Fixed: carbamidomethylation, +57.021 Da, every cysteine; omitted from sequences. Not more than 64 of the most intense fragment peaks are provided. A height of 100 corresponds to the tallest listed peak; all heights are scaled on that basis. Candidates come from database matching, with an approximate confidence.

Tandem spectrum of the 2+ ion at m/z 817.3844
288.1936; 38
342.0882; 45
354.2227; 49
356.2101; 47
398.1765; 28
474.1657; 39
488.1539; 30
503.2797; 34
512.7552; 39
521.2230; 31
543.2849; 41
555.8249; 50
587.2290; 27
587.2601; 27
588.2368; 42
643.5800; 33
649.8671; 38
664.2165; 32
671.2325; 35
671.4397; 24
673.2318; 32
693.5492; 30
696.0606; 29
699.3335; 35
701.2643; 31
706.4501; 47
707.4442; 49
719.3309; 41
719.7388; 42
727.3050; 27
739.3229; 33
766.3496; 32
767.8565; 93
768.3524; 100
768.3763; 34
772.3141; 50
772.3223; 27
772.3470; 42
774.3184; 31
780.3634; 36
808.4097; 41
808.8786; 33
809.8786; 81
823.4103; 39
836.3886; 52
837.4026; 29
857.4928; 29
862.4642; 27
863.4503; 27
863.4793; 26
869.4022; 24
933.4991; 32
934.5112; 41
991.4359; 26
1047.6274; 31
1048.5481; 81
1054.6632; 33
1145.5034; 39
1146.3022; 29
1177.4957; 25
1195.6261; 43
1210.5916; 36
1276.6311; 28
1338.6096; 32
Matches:
* VPY(+79.97)FNAPVYLENK - 0.90
Mods: phosphorylation on Y3
Calculated mass: 1632.7589 Da
Error: -2.9 ppm
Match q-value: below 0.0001
Protein's organism: Homo sapiens
Assigned peaks: 503.2797 -> y4, 587.2290 -> b4, 701.2643 -> b5, 719.3309 -> y11++, 767.8565 -> y12++, 768.3524 -> y12++ M+1, 772.3141 -> b6, 808.8786 -> prec-NH3++, 862.4642 -> y7, 933.4991 -> y8

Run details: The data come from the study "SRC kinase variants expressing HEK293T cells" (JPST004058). Species: Homo sapiens. Sample details: strain: HEK293T; material: cell lysate; extract: TiO2 phosphopeptide enrichment. Digestion: trypsin.